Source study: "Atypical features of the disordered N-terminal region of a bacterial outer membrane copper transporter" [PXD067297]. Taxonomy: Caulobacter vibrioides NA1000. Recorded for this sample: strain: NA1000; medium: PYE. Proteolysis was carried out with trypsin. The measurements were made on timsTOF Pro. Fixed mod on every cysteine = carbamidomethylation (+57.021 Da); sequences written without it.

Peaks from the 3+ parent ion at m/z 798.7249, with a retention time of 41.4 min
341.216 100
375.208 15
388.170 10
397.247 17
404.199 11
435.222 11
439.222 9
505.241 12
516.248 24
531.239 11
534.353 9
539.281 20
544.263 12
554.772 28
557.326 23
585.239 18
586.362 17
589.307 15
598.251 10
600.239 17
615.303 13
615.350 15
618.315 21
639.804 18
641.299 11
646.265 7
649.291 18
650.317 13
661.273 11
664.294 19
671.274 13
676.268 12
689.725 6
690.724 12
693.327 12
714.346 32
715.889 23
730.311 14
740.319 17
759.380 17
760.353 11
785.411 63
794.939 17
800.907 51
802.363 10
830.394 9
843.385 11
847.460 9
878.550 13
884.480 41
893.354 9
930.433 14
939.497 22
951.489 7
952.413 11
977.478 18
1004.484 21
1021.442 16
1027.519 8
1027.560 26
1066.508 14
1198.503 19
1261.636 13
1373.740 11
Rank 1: LGAYAAAGADCLYAPAVSDPAEIK 60%
Ions assigned:
341.216 100 n/a
375.208 15 n/a
388.170 10 n/a
397.247 17 n/a
404.199 11 n/a
435.222 11 n/a
439.222 9 n/a
505.241 12 n/a
516.248 24 n/a
531.239 11 n/a
534.353 9 n/a
539.281 20 n/a
544.263 12 n/a
554.772 28 n/a
557.326 23 y(5)+
585.239 18 n/a
586.362 17 n/a
589.307 15 n/a
598.251 10 n/a
600.239 17 n/a
615.303 13 n/a
615.350 15 n/a
618.315 21 b(7)+
639.804 18 n/a
641.299 11 n/a
646.265 7 n/a
649.291 18 n/a
650.317 13 n/a
661.273 11 n/a
664.294 19 n/a
671.274 13 n/a
676.268 12 n/a
689.725 6 n/a
690.724 12 n/a
693.327 12 n/a
714.346 32 n/a
715.889 23 n/a
730.311 14 n/a
740.319 17 n/a
759.380 17 y(7)+
760.353 11 n/a
785.411 63 n/a
794.939 17 n/a
800.907 51 n/a
802.363 10 n/a
830.394 9 n/a
843.385 11 b(10)-H2O+
847.460 9 n/a
878.550 13 n/a
884.480 41 n/a
893.354 9 n/a
930.433 14 n/a
939.497 22 n/a
951.489 7 n/a
952.413 11 n/a
977.478 18 n/a
1004.484 21 n/a
1021.442 16 b(11)+
1027.519 8 n/a
1027.560 26 n/a
1066.508 14 n/a
1198.503 19 n/a
1261.636 13 n/a
1373.740 11 y(13)+